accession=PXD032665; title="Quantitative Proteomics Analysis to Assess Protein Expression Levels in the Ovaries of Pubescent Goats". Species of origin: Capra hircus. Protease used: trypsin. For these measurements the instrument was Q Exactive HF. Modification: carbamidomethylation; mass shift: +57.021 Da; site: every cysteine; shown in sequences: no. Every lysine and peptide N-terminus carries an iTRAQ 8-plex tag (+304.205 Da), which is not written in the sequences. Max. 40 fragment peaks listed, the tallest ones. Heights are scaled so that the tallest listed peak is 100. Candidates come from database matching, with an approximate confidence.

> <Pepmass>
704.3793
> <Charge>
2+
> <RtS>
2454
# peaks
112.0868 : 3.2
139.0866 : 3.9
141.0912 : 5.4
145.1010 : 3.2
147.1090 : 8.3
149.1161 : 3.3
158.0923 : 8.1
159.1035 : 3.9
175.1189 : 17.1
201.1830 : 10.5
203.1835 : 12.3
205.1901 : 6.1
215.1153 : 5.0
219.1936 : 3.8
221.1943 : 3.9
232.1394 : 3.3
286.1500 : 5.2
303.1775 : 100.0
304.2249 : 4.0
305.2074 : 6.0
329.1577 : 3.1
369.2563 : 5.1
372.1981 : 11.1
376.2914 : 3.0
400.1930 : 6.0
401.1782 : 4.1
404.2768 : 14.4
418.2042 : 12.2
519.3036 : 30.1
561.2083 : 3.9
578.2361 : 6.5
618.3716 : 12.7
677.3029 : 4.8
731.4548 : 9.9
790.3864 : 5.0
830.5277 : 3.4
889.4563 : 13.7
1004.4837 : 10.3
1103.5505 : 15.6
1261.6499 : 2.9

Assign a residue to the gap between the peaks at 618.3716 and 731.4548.
A difference of 113.0832 is observed; it matches leucine or isoleucine (L/I), residue mass 113.0841.

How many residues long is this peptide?
The peptide is 10 residues long.

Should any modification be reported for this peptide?
Yes. Modification list: deamidation on N7.

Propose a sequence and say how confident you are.
VDVLVCN[+0.9840]AGR
Confidence in the match: 99%

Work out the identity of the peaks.
- immonium R-NH3, 112.09
- y1-NH3, 158.09
- y1, 175.12
- y2-NH3, 215.12
- y2, 232.14
- y3-NH3, 286.15
- y3, 303.18
- y4-H2O, 400.19
- y4-NH3, 401.18
- b1, 404.28
- y4, 418.20
- b2, 519.30
- y5-NH3, 561.21
- y5, 578.24
- b3, 618.37
- y6, 677.30
- b4, 731.45
- y7, 790.39
- b5, 830.53
- y8, 889.46
- y9, 1004.48